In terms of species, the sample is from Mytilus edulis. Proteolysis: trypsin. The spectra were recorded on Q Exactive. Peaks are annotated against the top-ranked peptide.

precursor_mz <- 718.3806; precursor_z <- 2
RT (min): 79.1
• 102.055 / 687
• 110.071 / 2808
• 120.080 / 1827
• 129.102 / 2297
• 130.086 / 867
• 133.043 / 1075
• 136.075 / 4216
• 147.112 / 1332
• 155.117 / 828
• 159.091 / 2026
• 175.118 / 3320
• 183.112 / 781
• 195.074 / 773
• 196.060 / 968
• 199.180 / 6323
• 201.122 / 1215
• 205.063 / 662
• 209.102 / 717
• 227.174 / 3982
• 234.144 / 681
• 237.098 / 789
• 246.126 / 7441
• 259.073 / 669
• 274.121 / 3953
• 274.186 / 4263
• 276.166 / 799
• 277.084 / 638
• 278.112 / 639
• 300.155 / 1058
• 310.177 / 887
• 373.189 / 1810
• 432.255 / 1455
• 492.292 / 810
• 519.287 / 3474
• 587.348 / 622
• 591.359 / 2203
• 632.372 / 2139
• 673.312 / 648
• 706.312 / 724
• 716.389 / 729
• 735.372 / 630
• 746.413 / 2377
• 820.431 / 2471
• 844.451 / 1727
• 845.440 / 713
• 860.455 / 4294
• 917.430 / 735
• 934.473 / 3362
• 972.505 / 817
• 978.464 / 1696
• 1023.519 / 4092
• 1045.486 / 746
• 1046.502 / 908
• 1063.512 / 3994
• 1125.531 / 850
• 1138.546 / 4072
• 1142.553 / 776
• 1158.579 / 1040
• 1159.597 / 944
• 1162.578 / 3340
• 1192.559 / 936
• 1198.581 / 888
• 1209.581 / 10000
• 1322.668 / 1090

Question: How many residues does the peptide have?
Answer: It has 13 residues.

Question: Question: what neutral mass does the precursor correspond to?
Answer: Applying (m/z − 1.00728) × 2 yields 1434.747 Da.

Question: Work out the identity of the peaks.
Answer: {"imm. Y": 136.075, "y1+": 175.118, "internal-LS-H2O": 183.112, "a2+": 199.180, "internal-LS": 201.122, "b2+": 227.174, "y2+": 276.166, "internal-YN": 278.112, "internal-LAD": 300.155, "y4+": 432.255, "y5+": 519.287, "y6+": 632.372, "b6-NH3+": 673.312, "y7+": 746.413, "y8+": 860.455, "y9+": 1023.519, "y10+": 1138.546, "y11-NH3+": 1192.559, "y11+": 1209.581, "y12+": 1322.668}

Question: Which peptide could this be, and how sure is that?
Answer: ILADYNNLSGVTR (99%)
Probably mixed in: C(cam)LVENGGDVAFVR, charge 2, m/z 718.36; its peaks: b2+ 274.121, y2+ 274.186, b3+ 373.189, y4+ 492.292, y5+ 591.359, y8+ 820.431, y9+ 934.473, y10+ 1063.512, y11+ 1162.578